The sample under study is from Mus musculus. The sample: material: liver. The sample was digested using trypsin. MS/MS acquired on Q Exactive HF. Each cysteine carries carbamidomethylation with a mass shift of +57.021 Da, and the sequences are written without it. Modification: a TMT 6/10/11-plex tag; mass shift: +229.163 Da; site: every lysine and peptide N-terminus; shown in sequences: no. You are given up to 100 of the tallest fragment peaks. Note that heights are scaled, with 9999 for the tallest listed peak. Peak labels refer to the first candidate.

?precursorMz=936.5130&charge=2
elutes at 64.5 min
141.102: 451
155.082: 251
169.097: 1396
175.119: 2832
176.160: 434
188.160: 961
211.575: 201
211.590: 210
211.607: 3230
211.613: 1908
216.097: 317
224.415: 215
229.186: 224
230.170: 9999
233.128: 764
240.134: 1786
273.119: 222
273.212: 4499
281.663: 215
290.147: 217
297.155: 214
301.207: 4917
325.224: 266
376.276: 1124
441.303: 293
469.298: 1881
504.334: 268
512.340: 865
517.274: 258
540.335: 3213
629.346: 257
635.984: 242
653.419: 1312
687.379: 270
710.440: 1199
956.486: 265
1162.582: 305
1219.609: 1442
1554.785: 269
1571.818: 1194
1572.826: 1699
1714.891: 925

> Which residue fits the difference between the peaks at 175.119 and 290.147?
With a residue mass of 115.027, aspartate (D) matches the gap of 115.028.

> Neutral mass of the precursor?
The m/z less the proton mass (1.00728), all multiplied by 2, is 1871.011 Da.

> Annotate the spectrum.
230.170 intact tag
301.207 b1
273.212 a1
540.335 b4
175.119 y1
469.298 b3
240.134 internal PAA
1572.826 y15 M+1
1219.609 y11
169.097 internal PA
653.419 b5
710.440 b6
1571.818 y15
512.340 a4
141.102 internal PA-CO
216.097 internal SQ
1162.582 y10
441.303 a3
687.379 y6
1554.785 y15-NH3
517.274 y4
155.082 internal GP
273.119 y2-NH3
290.147 y2

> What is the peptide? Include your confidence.
APAAIGPYSQAVQVDR
Certainty: 99%